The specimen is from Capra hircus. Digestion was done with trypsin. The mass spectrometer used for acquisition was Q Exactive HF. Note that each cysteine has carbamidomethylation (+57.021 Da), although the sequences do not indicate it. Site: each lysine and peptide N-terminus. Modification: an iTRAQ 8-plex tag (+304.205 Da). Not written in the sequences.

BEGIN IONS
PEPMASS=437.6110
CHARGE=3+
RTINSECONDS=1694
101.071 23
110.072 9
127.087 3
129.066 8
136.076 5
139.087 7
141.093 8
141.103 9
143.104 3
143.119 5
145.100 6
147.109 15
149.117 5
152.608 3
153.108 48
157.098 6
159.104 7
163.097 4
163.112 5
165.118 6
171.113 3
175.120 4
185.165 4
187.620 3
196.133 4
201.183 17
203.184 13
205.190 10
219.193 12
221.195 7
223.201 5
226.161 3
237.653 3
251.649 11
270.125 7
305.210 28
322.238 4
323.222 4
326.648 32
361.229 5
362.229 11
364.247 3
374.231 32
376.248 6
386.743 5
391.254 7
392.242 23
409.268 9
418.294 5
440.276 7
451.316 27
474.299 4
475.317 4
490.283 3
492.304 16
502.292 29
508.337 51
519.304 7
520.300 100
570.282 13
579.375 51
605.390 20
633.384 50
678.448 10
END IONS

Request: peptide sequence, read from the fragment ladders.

The precursor m/z of 437.6110 at charge 3+ translates to a neutral mass of 1309.811 Da.

Here is the y series, read from the C-terminus and starting from water plus a proton (19.018):
y1 451.316: +432.298 = K(+304.21)
y2 508.337: +57.021 = G
y3 579.375: +71.038 = A
y4 678.448: +99.073 = V
Taking the last y ion from MH+ leaves 632.37 = a gap, not read here

Start at 1.007 (a proton) and follow the b series from the N-terminus:
b1 392.242: +391.235 = S with the terminal +304.21
b2 520.300: +128.058 = Q
b3 633.384: +113.084 = L/I

Match: SQLVAGK, calculated mass 1309.818 Da. The masses do not tell L from I, so that choice is not read from the ladders.

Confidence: near certain
Annotated peaks: 101.071 imm Q | 129.066 int(AG) | 143.119 int(VA-CO) | 171.113 int(VA) | 226.161 y1²⁺ | 305.210 whole tag | 364.247 a1 | 392.242 b1 | 451.316 y1 | 492.304 a2 | 502.292 b2-H2O | 508.337 y2 | 520.300 b2 | 579.375 y3 | 605.390 a3 | 633.384 b3 | 678.448 y4